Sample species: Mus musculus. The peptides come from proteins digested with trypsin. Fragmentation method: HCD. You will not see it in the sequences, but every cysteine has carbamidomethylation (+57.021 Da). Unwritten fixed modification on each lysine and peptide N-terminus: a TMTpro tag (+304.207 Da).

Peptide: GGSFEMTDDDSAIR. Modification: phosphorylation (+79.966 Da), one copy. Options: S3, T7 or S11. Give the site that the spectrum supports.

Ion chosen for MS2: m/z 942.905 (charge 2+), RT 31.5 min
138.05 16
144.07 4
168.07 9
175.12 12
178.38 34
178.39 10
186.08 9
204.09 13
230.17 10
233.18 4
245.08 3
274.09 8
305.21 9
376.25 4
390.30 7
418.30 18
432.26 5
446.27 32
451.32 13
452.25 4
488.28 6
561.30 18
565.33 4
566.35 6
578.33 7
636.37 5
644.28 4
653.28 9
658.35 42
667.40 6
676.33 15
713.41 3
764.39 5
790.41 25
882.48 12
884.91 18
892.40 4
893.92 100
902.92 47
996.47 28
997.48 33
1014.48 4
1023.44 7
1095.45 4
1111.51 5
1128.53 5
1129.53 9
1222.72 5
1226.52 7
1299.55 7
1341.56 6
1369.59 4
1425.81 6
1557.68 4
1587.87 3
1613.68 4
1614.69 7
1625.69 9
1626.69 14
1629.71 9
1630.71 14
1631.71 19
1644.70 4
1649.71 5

The modification is placed on S3, which gives GGS(ph)FEMTDDDSAIR. With the modification on S3 there is a fit to y8 at 892.40, y9 at 1023.44 and y11 at 1299.55; with it on T7 there is not. y4 at 446.27, y5 at 561.30 and y6 at 676.33 will fit S3 but will not fit S11.

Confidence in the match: confident
Peak labels: 893.92: parent-H3PO4²⁺ | 997.48: b7-H3PO4 iso1 | 446.27: y4 | 996.47: b7-H3PO4 | 561.30: y5 | 676.33: y6 | 175.12: y1 | 305.21: tag ion | 1023.44: y9 | 1299.55: y11 | 1226.52: b9-H3PO4 | 488.28: b3-H3PO4 | 1341.56: b10-H3PO4 | 1111.51: b8-H3PO4 | 764.39: b5-H3PO4 | 892.40: y8